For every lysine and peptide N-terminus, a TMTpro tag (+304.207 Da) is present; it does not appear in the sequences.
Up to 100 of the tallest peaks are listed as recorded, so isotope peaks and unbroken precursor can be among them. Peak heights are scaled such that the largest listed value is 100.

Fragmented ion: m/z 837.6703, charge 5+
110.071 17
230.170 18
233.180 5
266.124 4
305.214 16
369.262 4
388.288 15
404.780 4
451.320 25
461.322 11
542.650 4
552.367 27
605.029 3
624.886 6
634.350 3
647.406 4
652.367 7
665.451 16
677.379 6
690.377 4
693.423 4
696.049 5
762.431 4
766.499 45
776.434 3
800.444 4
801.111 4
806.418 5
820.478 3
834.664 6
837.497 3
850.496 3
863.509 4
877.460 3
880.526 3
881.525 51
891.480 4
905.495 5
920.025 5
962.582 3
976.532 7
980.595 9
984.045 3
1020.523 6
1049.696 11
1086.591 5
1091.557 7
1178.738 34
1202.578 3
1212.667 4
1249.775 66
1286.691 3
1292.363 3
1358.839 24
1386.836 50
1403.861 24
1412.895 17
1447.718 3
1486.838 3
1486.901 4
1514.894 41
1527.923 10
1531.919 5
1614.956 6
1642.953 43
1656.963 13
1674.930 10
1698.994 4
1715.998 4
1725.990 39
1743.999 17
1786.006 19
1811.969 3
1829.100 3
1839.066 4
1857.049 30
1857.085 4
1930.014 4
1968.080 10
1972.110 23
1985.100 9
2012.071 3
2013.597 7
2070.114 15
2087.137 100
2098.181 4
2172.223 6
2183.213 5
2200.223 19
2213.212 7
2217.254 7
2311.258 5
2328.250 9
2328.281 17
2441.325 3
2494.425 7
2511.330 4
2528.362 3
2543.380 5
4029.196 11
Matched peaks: imm H at 110.071; int. HQ at 266.124; intact tag at 305.214; b1 2+ at 369.262; b2 2+ at 404.780; y1 at 451.320; b3 2+ at 461.322; y2 at 552.367; int. DKV at 647.406; y3 at 665.451; int. EDK at 677.379; int. DKVN(+0.98) at 762.431; y4 at 766.499; b16 3+ at 800.444; int. EEDK at 806.418; y9-NH3 2+ at 820.478; y5-H2O at 863.509; y5 at 881.525; y6-H2O at 962.582; y6 at 980.595; y12-H2O 2+ at 984.045; b4 at 1049.696; b5 at 1178.738; b6 at 1249.775; a7 at 1358.839; b7 at 1386.836; y7 at 1412.895; a8 at 1486.901; b8 at 1514.894; y8 at 1527.923; a9 at 1614.956; b9 at 1642.953; y9 at 1656.963; a10 at 1715.998; b10-H2O at 1725.990; b10 at 1743.999; y10 at 1786.006; a11 at 1829.100; b11-H2O at 1839.066; y11 at 1857.049; b11 at 1857.085; y12-NH3 at 1968.080; b12 at 1972.110; y12 at 1985.100; b13-NH3 at 2070.114; b13 at 2087.137; y13 at 2098.181; a14 at 2172.223; b14 at 2200.223; y14 at 2213.212; b15-NH3 at 2311.258; y15 at 2328.250; b15 at 2328.281; y16 at 2441.325; b17-NH3 at 2511.330; b17 at 2528.362
Sequence: KALQEAHQQTLDDLQAEEDKVN(+0.98)TLTK, probability 99%
Mods: deamidation on N22 | Calculated monoisotopic mass: 4183.3119 Da | Error: +0.8 ppm | Intensity explained: 79% | Cleavages seen: 25 of 25 | Neutral mass: 4183.315 Da

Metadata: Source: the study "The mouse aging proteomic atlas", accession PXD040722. The material is from Mus musculus. The sample: strain: C57BL/6J; genotype: wild type; mixed in run: ages 6, 15, 24 and 30 months. For digestion, trypsin was used. MS used: Orbitrap Fusion Lumos.